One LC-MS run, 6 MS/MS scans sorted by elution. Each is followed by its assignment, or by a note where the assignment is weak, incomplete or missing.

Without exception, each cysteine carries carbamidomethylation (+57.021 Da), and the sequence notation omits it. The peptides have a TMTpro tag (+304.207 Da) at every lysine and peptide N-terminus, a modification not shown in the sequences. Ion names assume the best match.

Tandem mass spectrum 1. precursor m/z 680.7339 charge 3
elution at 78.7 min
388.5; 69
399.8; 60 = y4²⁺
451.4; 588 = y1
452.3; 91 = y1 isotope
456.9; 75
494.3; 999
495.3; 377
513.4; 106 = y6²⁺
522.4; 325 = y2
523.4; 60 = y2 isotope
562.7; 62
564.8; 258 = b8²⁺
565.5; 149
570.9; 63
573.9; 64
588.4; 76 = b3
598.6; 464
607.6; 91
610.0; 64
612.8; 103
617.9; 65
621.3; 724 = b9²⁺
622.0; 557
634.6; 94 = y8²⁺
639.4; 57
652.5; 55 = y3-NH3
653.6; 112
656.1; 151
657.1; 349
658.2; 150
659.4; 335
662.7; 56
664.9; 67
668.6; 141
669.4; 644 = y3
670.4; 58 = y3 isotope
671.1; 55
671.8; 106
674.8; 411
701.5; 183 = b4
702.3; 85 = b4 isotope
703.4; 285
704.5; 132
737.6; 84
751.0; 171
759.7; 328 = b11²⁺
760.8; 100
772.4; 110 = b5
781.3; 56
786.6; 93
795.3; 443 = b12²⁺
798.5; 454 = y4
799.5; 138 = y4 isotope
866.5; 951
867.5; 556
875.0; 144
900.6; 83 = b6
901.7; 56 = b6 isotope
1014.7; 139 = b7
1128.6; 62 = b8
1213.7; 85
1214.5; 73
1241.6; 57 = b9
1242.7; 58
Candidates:
  ALVIAQNNIEM[+15.9949]AK selected as M+1 (99%)
Observed mass: 2039.180 Da (M+1 peak)
Order not fixed by the main ion series: A1-V3

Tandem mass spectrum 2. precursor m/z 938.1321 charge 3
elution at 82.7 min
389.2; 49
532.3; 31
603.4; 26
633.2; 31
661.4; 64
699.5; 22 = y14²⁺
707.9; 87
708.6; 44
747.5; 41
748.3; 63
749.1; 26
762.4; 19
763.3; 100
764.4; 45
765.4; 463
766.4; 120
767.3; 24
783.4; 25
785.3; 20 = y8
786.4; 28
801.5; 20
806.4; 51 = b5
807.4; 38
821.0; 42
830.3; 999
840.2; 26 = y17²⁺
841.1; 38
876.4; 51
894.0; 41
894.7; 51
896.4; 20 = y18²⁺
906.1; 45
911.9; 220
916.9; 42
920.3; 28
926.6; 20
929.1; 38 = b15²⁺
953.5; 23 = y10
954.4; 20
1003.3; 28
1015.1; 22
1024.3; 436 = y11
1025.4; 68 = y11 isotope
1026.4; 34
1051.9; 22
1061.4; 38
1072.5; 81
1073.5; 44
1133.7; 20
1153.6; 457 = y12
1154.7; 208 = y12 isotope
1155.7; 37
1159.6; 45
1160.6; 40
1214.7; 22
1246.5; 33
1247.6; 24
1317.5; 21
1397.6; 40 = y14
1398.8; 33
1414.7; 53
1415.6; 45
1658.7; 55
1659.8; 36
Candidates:
  AAEMVPDLPSPPM[+15.9949]EAPAPASNPSGR selected as M+3 (30%)
  AAEMVPDLPSPPM[+15.9949]EAPAPASN[+0.9840]PSGR selected as M+2 (5%)
Observed mass: 2811.374 Da (M+3 peak)

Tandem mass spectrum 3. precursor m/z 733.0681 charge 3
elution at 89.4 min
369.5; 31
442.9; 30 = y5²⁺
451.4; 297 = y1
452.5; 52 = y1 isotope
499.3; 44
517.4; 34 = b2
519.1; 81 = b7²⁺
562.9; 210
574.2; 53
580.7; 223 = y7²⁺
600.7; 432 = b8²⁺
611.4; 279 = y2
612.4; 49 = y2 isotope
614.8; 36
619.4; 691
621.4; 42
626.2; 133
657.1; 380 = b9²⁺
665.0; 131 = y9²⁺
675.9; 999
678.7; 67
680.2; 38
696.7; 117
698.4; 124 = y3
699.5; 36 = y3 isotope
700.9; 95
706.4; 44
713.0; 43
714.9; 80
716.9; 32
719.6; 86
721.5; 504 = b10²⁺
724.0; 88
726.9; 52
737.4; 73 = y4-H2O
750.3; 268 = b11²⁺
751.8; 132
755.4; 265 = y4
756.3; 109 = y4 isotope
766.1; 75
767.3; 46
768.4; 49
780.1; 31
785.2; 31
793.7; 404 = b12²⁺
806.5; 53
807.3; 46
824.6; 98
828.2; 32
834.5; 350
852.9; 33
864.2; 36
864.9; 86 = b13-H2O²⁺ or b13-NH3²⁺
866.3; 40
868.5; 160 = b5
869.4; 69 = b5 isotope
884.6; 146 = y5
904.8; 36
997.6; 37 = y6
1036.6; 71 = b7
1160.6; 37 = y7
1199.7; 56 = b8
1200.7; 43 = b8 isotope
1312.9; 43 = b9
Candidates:
  LVSYTPAYLEGSCK selected as M+1 (99%)
Observed mass: 2196.182 Da (M+1 peak)
Order not fixed by the main ion series: L1-V2, S3-T5, P6-A7

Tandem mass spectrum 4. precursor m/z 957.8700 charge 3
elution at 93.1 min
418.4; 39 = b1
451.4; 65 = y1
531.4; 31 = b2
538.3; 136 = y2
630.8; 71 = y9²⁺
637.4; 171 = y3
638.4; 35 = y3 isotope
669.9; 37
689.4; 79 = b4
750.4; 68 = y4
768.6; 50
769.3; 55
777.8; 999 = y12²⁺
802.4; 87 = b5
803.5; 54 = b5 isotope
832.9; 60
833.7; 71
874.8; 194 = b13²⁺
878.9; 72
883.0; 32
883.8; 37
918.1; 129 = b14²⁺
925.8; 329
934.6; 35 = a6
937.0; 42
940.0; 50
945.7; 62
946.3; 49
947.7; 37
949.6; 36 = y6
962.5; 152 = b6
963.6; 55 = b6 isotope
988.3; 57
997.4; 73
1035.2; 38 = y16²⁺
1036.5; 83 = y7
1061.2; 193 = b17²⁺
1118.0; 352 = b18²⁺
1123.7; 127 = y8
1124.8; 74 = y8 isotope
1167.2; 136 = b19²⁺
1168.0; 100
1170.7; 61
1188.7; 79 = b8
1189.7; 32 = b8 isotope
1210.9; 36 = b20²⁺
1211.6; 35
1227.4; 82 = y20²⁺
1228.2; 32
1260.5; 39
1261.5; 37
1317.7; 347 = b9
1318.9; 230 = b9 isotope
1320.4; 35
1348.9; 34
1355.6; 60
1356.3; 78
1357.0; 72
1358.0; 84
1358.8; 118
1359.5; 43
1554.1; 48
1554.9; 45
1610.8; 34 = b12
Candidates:
  LLSALCPEEPPVHSSAQIVSK selected as M+1 (99%)
Observed mass: 2870.588 Da (M+1 peak)
Order not fixed by the main ion series: S3-A4, P7-E8, P10-V12, A16-Q17

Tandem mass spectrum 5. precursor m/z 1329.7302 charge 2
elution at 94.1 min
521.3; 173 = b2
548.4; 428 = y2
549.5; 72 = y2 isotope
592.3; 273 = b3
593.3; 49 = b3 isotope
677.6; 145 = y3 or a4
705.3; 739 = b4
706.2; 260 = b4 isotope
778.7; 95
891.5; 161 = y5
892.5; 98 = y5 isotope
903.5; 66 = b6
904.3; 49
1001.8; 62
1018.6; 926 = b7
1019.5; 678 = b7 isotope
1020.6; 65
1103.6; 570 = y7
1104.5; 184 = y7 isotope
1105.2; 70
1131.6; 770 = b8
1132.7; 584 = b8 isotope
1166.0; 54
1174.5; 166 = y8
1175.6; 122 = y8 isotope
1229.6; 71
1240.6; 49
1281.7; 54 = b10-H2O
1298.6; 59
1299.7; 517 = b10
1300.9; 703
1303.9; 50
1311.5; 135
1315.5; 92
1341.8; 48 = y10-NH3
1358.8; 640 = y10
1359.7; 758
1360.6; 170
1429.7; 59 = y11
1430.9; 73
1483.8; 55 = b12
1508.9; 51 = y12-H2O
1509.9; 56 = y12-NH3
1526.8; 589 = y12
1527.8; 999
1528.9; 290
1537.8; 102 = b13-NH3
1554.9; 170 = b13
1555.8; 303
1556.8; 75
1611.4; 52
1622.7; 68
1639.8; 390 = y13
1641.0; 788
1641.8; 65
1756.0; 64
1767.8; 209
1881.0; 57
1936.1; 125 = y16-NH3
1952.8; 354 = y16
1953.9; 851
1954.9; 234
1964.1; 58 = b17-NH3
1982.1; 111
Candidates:
  SEALPTDLPAPSAPDLTEPK selected as M+1 (99%)
Observed mass: 2657.446 Da (M+1 peak)
Order not fixed by the main ion series: S1-E2, P5-T6, P11-S12, P14-D15, L16-E18, P19-K20

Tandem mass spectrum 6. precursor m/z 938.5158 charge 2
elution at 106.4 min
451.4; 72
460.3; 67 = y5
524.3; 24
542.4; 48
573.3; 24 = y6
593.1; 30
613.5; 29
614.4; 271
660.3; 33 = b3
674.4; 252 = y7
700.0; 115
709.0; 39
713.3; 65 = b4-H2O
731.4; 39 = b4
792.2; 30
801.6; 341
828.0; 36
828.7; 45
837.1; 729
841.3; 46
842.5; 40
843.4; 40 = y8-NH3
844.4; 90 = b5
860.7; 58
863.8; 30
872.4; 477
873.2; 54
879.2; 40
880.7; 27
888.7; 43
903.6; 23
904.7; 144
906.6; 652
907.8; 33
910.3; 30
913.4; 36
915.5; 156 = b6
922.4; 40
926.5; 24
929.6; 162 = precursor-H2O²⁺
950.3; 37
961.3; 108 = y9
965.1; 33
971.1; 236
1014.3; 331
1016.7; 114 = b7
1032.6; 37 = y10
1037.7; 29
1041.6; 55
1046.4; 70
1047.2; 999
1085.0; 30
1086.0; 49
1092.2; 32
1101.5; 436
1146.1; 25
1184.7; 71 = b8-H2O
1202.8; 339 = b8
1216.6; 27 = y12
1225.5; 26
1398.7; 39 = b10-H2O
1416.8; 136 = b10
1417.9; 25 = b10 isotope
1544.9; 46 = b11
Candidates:
  NQLALATWTIQGAAN (99%)
Observed mass: 1875.017 Da
Order not fixed by the main ion series: N1-L3, G12-N15

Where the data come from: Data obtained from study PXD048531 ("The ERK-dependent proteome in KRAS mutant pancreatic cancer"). The sample analysed here came from Homo sapiens. Experimental condition: material: cultured cells; health: pancreatic ductal adenocarcinoma (KRAS mutant); extract: total peptides (global proteome); multiplexed conditions: SCH772984 1 uM vs vehicle (DMSO), 1 h and 24 h; fraction: 16. Enzyme used for proteolysis: trypsin. The peptide ions were fragmented by CID; the mass spectrometer was Orbitrap Fusion Lumos. MS2 resolution: low (0.5 m/z tolerance).